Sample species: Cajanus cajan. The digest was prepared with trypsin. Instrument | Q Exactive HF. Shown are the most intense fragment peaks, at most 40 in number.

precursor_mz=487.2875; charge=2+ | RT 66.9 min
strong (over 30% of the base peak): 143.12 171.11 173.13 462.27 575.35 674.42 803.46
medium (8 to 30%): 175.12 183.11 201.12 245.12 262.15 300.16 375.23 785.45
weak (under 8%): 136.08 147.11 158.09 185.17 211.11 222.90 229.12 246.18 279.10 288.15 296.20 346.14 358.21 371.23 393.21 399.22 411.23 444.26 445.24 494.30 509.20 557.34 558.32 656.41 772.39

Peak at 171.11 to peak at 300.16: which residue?
The step is 129.05; glutamate (E) has residue mass 129.04 and matches it.

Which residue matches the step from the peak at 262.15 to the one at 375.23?
Gap: 113.08 | Match: leucine or isoleucine (L/I) | Residue mass: 113.08

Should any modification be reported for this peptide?
No, none to report.

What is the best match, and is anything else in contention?
GIEVISLSR
Estimated probability: 0.99

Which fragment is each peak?
a2 at 143.12 | y1-NH3 at 158.09 | b2 at 171.11 | int. IS-CO at 173.13 | y1 at 175.12 | int. IS-H2O at 183.11 | int. IS at 201.12 | int. EV-H2O at 211.11 | int. EV at 229.12 | y2-NH3 at 245.12 | y2 at 262.15 | int. SLS at 288.15 | b3 at 300.16 | y3-NH3 at 358.21 | a4 at 371.23 | y3 at 375.23 | b4 at 399.22 | y4-H2O at 444.26 | y4-NH3 at 445.24 | y4 at 462.27 | b5-H2O at 494.30 | y5-H2O at 557.34 | y5-NH3 at 558.32 | y5 at 575.35 | y6-H2O at 656.41 | y6 at 674.42 | y7-H2O at 785.45 | y7 at 803.46

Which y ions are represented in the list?
y1, y2, y3, y4, y5, y6 and y7.

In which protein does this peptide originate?
NAD-dependent epimerase/dehydratase domain-containing protein (KK1_012722, A0A151THB4), residues 91 to 99.

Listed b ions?
b2, b3 and b4.